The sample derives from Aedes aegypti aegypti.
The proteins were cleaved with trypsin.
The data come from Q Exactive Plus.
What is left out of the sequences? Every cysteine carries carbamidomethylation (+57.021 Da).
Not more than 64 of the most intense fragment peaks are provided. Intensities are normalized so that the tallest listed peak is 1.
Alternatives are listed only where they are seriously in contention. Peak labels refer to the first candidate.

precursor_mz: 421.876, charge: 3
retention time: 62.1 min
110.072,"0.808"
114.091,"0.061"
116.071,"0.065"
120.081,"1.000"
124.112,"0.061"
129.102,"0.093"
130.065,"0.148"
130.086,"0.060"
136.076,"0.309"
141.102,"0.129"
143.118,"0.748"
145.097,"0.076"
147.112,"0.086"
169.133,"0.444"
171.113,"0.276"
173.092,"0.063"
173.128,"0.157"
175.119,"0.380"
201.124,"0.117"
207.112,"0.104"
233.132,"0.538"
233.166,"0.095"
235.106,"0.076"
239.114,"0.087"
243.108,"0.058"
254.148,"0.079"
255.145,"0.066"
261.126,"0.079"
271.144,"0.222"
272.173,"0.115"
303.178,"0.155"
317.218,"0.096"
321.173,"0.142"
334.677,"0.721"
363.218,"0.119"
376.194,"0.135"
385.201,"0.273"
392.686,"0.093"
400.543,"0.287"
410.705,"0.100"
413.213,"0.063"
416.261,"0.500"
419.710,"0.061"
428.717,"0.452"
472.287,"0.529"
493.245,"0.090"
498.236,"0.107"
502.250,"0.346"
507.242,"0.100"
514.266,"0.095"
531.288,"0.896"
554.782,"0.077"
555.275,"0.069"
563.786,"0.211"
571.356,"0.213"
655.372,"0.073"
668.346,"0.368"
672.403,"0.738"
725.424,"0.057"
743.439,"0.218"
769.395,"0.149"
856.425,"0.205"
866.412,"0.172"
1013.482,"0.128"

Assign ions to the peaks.
y1 +R (175.119) | y2 +Q (303.178) | y3 +L (416.261) | y4 +D (531.288) | y5 +H (668.346) | y5++ (334.677) | y6 +T (769.395) | y6++ (385.201) | y7 +S (856.425) | y7++ (428.717) | y8++ +F (502.250) | b2 +M[+15.9949]L (261.126) | y4-NH3 (514.266) | y6-H2O++ (376.194) | y7-H2O++ (419.710) | y8-H2O++ (493.245) | a2 (233.132) | p-CH4SO+++ (400.543) | internal-FS-CO (207.112) | internal-FS (235.106) | internal-TH (239.114) | imm H (110.072) | imm F (120.081)

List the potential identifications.
1. M[+15.9949]LFSTHDLQR (99%)

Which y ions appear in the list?
y1, y2, y3, y4, y5, y6, y7 and y8.

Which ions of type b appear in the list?
b2.